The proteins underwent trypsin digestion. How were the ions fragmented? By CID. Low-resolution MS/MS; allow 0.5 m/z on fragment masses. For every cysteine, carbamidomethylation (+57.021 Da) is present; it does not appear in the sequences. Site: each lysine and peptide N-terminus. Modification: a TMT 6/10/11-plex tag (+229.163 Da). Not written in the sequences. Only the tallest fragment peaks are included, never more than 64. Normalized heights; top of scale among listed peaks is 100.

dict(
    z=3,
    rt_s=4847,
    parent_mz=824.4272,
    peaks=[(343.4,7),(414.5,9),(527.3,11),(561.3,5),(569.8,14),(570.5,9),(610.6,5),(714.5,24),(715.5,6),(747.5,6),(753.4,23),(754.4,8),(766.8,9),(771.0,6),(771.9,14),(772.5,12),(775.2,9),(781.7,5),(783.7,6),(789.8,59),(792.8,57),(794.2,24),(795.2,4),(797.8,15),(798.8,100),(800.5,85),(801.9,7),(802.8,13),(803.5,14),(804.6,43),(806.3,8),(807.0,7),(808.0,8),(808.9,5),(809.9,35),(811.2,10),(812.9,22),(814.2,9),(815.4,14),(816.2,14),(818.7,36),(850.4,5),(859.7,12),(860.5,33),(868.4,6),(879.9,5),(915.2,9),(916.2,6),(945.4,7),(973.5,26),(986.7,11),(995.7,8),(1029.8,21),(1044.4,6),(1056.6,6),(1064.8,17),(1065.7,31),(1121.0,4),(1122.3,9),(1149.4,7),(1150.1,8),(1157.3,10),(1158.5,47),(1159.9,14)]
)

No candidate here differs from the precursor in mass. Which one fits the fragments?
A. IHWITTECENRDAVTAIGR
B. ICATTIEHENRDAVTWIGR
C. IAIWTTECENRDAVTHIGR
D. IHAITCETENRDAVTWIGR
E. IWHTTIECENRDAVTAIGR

IAIWTTECENRDAVTHIGR (C). Totals of matched b and y ions: 5 for A, 5 for B, 19 for C, 6 for D and 6 for E.

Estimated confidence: very high, 99%
Matched peaks:
753.4	y7
868.4	y8
569.8	y10++
714.5	y12++
879.9	y15++
1029.8	y17++
343.4	b1
527.3	b3
1044.4	b7
802.8	b11++
995.7	b15++
1149.4	b18++
850.4	y8-H2O
818.7	parent-H2O+++
754.4	y7 13C